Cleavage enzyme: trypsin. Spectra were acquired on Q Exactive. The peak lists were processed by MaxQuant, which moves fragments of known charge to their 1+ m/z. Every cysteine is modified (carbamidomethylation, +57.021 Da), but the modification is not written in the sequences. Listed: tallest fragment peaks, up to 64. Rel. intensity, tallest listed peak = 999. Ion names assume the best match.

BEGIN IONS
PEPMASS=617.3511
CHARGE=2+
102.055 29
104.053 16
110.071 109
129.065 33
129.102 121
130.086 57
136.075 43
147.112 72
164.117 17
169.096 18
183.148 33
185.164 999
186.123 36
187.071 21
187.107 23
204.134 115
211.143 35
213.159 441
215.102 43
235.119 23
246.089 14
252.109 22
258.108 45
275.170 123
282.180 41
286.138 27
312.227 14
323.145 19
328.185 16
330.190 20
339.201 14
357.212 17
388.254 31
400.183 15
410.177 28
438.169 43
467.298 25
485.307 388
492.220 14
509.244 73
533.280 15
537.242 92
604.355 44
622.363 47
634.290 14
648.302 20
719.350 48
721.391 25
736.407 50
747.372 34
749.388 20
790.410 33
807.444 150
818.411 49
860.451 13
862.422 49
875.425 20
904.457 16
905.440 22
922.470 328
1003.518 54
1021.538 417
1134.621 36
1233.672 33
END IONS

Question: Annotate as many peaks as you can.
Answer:
147.112  y1
204.134  y2
275.170  y3
388.254  y4
485.307  y5
622.363  y6
736.407  y7
807.444  y8
922.470  y9
1021.538  y10
1134.621  y11
213.159  b2
312.227  b3
749.388  b7
129.102  y1-18
130.086  y1-17
186.123  y2-18
187.107  y2-17
790.410  y8-17
904.457  y9-18
905.440  y9-17
1003.518  y10-18
185.164  a2
721.391  a7
129.065  int AG
183.148  int PL-28
187.071  int DA
211.143  int PL
215.102  int VD
235.119  int HP
252.109  int NH
282.180  int PLA
286.138  int VDA
323.145  int ANH
328.185  int IVD
339.201  int PLAG
400.183  int VDAN
438.169  int DANH
110.071  H immonium

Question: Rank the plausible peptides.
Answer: VIVDANHPLAGK (confidence 99%)

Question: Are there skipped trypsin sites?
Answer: None.